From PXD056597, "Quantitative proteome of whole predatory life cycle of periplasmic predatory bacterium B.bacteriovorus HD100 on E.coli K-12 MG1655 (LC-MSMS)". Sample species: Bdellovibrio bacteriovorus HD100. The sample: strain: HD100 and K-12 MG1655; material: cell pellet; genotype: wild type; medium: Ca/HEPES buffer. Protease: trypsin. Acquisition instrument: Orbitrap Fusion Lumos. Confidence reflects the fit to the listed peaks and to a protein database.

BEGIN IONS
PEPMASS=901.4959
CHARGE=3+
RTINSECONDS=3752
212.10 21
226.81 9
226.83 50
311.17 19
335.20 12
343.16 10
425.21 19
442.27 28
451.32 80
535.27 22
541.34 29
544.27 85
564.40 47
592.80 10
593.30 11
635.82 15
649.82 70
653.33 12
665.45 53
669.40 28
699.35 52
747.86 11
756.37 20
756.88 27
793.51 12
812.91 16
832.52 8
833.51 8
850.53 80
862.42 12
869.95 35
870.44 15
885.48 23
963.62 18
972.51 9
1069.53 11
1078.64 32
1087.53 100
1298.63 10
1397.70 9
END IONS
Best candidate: [TMTpro]-HVQSESDPNVNIDIGQTIK[TMTpro]
Conf.: probable
Calculated monoisotopic mass: 2701.4532 Da | Error: +4.7 ppm | Matched intensity: 85% | Cleavages seen: 16 of 18 | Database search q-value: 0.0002 | Organism: Bdellovibrio bacteriovorus | Residues whose order the peaks leave open: S4-E5, N11-I12
Peak labels:
- internal PN, 212.10
- internal PNV, 311.17
- b3 2+, 335.20
- internal NID, 343.16
- internal PNVN, 425.21
- b1, 442.27
- y1, 451.32
- b7-H2O 2+, 535.27
- b2, 541.34
- b7 2+, 544.27
- y2, 564.40
- b8 2+, 592.80
- b8 2+ isotope, 593.30
- b9 2+, 649.82
- internal PNVNID, 653.33
- y3, 665.45
- b3, 669.40
- b10 2+, 699.35
- b11-NH3 2+, 747.86
- y4, 793.51
- b12 2+, 812.91
- y5-H2O, 832.52
- y5-NH3, 833.51
- y5, 850.53
- b13 2+, 870.44
- b5, 885.48
- y6, 963.62
- b6, 972.51
- b7-H2O, 1069.53
- y7, 1078.64
- b7, 1087.53
- b9, 1298.63
- b10, 1397.70